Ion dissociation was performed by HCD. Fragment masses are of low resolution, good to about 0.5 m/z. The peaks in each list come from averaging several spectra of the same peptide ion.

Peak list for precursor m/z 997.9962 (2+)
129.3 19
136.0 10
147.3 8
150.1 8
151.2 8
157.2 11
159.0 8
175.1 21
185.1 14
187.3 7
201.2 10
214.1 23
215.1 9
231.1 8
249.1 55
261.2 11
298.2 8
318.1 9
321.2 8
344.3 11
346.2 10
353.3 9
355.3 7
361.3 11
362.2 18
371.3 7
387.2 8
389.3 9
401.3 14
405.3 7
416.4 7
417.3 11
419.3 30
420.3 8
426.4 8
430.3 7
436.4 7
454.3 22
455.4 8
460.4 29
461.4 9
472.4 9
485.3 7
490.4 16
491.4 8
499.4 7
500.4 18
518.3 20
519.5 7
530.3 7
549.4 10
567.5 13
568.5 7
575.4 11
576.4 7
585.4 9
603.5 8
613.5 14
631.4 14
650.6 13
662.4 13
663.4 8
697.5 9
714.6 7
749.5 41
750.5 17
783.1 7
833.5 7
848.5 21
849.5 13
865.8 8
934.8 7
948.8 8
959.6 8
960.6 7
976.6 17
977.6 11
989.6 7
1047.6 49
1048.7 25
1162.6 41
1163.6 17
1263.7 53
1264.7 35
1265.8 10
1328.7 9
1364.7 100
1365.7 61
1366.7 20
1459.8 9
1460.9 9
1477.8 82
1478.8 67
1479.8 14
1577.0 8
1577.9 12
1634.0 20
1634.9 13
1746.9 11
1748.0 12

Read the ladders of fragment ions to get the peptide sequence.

The neutral mass of the precursor (m/z 997.9962, 2+) is 1993.978 Da.

Start at 19.018 (water plus a proton) and follow the y series from the C-terminus:
y1 175.1: +156.1 = R
y2 361.3: +186.2 = W
y3 460.4: +99.1 = V
y4 575.4: +115.0 = D
y5 662.4: +87.0 = S
y6 749.5: +87.1 = S
y7 848.5: +99.0 = V
y8 976.6: +128.1 = K/Q
y9 1047.6: +71.0 = A
y10 1162.6: +115.0 = D
y11 1263.7: +101.1 = T
y12 1364.7: +101.0 = T
y13 1477.8: +113.1 = L/I
y14 1577.0: +99.2 = V
y15 1634.0: +57.0 = G
y16 1746.9: +112.9 = L/I
MH+ exceeds the last y ion by 248.1, corresponding to a gap (could be F + T, or M(+15.99) + T, in either order)

b ladder, read from the N-terminal end, beginning with a proton (1.007):
b2 249.1: +248.1 = a gap (could be F + T, or M(+15.99) + T, in either order)
b3 362.2: +113.1 = L/I
b4 419.3: +57.1 = G
b5 518.3: +99.0 = V
b6 631.4: +113.1 = L/I
b8 833.5: +202.1 = a gap (could be A + M, or C + V, or D + S, or T + T, in either order)
b? 1634.9: +801.4 = a stretch that the mass alone does not identify
Gap from the last b ion to MH+ - H2O: 342.1 = a gap (could be R + W, in either order)

Together the steps give (248.1 Da)LGVLTTDA(K/Q)VSSDVWR, with each open stretch written as its mass. L is written for L/I.

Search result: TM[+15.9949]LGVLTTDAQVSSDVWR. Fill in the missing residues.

The gap of 248.1 is TM[+15.9949], calculated 248.083.
The whole peptide comes to 1993.978 Da, against 1993.978 measured.

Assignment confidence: very strong, 99%
Ion assignments:
ion	m/z
y1-H2O	157.2
imm W	159.0
y1	175.1
b2-H2O	231.1
b2	249.1
b3-H2O or y2-NH3	344.3
y2	361.3
b3	362.2
b4-H2O	401.3
b4	419.3
b4 iso1	420.3
y3	460.4
y3 iso1	461.4
a5	490.4
b5-H2O	500.4
b5	518.3
b5 iso1	519.5
y4	575.4
b6-H2O	613.5
b6	631.4
y5	662.4
b7-H2O	714.6
y6	749.5
y6 iso1	750.5
b8	833.5
y7	848.5
y7 iso1	849.5
y8-NH3	959.6
y8	976.6
y8 iso1	977.6
y9	1047.6
y9 iso1	1048.7
y10	1162.6
y10 iso1	1163.6
y11	1263.7
y11 iso1	1264.7
y12	1364.7
y12 iso1	1365.7
y13-H2O	1459.8
y13	1477.8
y13 iso1	1478.8
y14	1577.0
y15	1634.0
b16	1634.9
y16	1746.9
y16 iso1	1748.0